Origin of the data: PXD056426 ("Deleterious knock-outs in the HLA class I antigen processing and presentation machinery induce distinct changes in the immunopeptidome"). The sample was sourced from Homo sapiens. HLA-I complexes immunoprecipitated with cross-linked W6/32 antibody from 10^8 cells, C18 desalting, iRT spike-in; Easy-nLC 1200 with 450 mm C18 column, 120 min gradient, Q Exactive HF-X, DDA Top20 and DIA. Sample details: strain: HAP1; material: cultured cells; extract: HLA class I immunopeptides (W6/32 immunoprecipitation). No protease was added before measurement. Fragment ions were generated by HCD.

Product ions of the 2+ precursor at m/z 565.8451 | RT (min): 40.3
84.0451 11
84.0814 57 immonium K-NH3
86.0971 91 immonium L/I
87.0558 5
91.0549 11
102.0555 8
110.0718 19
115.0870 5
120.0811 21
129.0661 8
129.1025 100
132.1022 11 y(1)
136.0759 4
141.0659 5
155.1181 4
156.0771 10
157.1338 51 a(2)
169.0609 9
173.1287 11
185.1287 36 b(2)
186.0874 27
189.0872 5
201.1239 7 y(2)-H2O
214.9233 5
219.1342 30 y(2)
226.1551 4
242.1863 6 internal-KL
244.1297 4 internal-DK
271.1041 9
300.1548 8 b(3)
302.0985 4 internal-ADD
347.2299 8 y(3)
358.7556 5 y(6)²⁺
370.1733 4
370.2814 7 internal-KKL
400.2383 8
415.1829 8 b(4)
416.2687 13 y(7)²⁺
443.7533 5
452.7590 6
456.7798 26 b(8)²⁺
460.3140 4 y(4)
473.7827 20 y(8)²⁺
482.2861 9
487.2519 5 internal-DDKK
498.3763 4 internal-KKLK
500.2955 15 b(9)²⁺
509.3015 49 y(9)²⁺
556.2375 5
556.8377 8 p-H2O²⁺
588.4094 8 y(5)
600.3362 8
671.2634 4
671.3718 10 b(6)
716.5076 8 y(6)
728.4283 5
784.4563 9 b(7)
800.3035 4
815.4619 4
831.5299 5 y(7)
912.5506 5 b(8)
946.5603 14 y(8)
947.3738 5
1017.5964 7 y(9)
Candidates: {"LADDKKLKSI": "99%"}
Modified residues: none
Elemental formula: C50H91N13O16
Bonds covered: 9 of 9
Protein match: Core histone macro-H2A.1 (MACROH2A1, O75367)
Stretches of unproven order: none
Likely interfering peptide: GQFEDADVDH, charge 2, m/z 566.73; its peaks: y(1) (156.0771), b(2) (186.0874), y(2) (271.1041), y(3) (370.1733), y(5) (556.2375), y(6) (671.2634), y(7) (800.3035), y(8) (947.3738)